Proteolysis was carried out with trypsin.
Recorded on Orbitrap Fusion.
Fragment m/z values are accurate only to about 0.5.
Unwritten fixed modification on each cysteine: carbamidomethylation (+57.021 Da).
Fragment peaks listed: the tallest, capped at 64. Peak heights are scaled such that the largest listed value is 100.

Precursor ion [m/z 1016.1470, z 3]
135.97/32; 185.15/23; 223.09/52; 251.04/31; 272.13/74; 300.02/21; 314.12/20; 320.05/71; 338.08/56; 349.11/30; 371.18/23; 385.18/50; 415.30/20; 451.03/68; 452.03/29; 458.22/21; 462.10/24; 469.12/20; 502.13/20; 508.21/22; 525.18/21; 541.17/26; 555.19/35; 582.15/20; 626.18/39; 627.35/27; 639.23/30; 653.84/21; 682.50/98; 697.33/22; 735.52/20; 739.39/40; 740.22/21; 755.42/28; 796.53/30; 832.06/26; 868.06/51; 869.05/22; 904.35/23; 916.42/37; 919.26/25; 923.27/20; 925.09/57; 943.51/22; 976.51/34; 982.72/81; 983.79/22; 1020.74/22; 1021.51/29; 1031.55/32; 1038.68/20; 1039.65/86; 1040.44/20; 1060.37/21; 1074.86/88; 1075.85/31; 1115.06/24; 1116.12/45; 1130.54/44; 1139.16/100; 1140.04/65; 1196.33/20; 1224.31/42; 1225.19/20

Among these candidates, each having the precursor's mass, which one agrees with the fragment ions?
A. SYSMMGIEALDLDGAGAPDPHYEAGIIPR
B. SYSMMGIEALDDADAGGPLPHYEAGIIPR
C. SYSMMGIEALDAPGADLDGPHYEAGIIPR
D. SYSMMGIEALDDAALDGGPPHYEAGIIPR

The answer is D, SYSMMGIEALDDAALDGGPPHYEAGIIPR. Matched fragment ions of the b and y series: 17 for A, 17 for B, 15 for C and 20 for D.

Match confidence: 0.99
What each peak is: 1139.16: y22²⁺ | 682.50: y13²⁺ | 1074.86: y21²⁺ | 982.72: y19²⁺ | 272.13: y2 | 320.05: b3-H2O | 925.09: y18²⁺ | 338.08: b3 | 223.09: a2 | 385.18: y3 | 1224.31: y24²⁺ | 626.18: y6 | 555.19: y5 or y16³⁺ | 135.97: Imm-Y | 251.04: b2 | 796.53: y15²⁺ | 639.23: b6-H2O | 755.42: y7 | 832.06: y16²⁺ | 653.84: y12²⁺ | 582.15: b5-H2O | 469.12: b4